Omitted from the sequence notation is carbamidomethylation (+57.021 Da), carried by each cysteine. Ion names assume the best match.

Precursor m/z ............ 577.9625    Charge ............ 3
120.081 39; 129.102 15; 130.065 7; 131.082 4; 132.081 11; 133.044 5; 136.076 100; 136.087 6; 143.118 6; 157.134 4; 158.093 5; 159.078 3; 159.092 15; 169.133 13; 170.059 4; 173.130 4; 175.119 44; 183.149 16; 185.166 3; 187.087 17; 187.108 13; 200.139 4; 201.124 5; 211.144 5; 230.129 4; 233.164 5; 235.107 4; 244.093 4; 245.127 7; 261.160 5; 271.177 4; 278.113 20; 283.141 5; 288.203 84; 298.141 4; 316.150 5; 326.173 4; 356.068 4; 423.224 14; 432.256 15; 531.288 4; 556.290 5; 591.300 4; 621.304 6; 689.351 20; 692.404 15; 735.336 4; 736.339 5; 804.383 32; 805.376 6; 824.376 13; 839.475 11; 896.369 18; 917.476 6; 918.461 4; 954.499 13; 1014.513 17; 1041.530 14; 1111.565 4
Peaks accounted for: {"Imm-Y": 136.076, "y2": 288.203, "y1": 175.119, "Imm-F": 120.081, "y7": 804.383, "b3": 278.113, "y6": 689.351, "y9": 1014.513, "internal-PI-CO": 183.149, "internal-PPID": 423.224, "internal-FP": 245.127, "y8": 917.476, "b6": 621.304, "internal-PI": 211.144, "y10(2+)": 556.290, "y1-NH3": 158.093, "y4": 531.288, "y10": 1111.565, "internal-PID": 326.173, "y2-NH3": 271.177, "internal-QD": 244.093}
Best match: GGYFPVPPIDSAQDIR
Estimated probability: 99%
PTMs: none
Chemical formula: C79H118N20O24
Calculated mass: 1730.8628 Da
Explained intensity: 60%
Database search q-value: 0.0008
Protein: Glutamine synthetase (SAMN04488557_1075, A0A1I7N2D0)
Location: 179-194
Observed mass: 1730.866 Da
Residues whose order the peaks leave open: G1-Y3, F4-V6, S11-A12, Q13-D14
Probable second peptide in the scan: LSDFLFVASR (2+, m/z 577.81): b2 201.124, b3 316.150, y4 432.256, y6 692.404, y7 839.475, y8 954.499, y9 1041.530

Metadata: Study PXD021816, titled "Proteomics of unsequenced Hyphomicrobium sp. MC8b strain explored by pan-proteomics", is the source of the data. Species of origin: Hyphomicrobium sp. MC8b. Recorded for this sample: strain: MC8b; material: cells; medium: mineral minimal medium; time: exponential phase; genome: PRJEB40967. Enzyme: trypsin. The data come from Q Exactive HF.